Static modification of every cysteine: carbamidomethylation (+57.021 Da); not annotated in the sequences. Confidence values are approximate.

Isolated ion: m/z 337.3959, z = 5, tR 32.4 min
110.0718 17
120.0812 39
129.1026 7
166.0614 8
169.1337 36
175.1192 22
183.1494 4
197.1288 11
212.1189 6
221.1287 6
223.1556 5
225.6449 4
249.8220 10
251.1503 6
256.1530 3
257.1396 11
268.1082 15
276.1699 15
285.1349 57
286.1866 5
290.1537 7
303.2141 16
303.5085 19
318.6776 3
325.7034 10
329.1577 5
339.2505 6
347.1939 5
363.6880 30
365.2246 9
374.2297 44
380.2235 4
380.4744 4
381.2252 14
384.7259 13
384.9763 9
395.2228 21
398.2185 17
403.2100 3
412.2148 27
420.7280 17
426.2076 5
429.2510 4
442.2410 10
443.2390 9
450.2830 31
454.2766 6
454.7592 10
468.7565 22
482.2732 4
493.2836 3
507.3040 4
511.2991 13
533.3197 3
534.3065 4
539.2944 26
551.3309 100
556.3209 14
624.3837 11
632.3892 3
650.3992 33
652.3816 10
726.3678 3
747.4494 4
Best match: FHLGDRPIPVTFKR
Estimated probability: 99%
Modifications: none; Formula: C79H123N23O18; Theoretical neutral mass: 1681.9416 Da; Cleavages seen: 10 of 13; Taxon: Homo sapiens; Observed mass: 1681.943 Da; Order not shown by the fragments: F1-H2, G4-R6
Fragment ions:
H immonium: 110.0718
F immonium: 120.0812
PV-CO internal: 169.1337
y1: 175.1192
PV internal: 197.1288
HL-CO internal: 223.1556
y3^2+: 225.6449
y6^3+: 249.8220
HL internal: 251.1503
a2: 257.1396
y4^2+: 276.1699
b2: 285.1349
y2-NH3: 286.1866
y2: 303.2141
y5^2+: 325.7034
GDR internal: 329.1577
b6^2+: 363.6880
y6-H2O^2+: 365.2246
y6^2+: 374.2297
b3: 398.2185
b7-H2O^2+: 403.2100
b7^2+: 412.2148
GDRP internal: 426.2076
y11^3+: 429.2510
LGDR internal: 442.2410
y3: 450.2830
b8^2+: 468.7565
DRPI internal: 482.2732
y4-H2O: 533.3197
y4-NH3: 534.3065
y4: 551.3309
y5-H2O: 632.3892
y5: 650.3992
b6: 726.3678
y6: 747.4494

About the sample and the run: The material is from Homo sapiens. The sample was digested using trypsin. The data were collected using HCD fragmentation.